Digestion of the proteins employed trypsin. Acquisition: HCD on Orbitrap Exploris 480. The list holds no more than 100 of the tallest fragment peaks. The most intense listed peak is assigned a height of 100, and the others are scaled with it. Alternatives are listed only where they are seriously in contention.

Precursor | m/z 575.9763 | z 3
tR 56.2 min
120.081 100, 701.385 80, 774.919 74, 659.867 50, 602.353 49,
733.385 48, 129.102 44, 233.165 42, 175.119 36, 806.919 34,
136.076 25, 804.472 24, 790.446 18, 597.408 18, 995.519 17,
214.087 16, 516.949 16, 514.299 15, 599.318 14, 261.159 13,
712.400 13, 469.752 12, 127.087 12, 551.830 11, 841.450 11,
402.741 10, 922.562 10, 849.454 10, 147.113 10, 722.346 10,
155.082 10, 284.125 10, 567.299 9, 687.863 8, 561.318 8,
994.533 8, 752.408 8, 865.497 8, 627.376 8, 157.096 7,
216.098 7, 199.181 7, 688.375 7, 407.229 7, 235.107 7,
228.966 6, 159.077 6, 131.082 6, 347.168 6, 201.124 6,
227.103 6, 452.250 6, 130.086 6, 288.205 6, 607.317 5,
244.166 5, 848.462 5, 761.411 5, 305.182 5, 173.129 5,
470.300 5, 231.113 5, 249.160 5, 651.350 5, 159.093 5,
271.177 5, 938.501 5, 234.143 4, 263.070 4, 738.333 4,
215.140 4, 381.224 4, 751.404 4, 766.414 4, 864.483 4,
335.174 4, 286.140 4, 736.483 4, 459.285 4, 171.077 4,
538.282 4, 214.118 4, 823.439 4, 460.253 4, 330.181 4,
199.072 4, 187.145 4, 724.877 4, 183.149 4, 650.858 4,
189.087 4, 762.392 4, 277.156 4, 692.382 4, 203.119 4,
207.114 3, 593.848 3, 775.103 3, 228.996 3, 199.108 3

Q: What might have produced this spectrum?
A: IFM[Oxidation]DTYWRPVIIR, 99%

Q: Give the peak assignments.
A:
imm. F: 120.081
imm. Y: 136.076
imm. W: 159.093
y1: 175.119
a2: 233.165
b2: 261.159
y2-NH3: 271.177
y2: 288.205
y7++: 470.300
y12+++: 538.282
y8++: 551.830
y5: 597.408
y9++: 602.353
y10-H2O++: 650.858
y10-NH3++: 651.350
y10++: 659.867
y11-CH4SO++: 701.385
y11-NH3++: 724.877
y11++: 733.385
y6-NH3: 736.483
y12-CH4SO++: 774.919
y12++: 806.919
y7-NH3: 922.562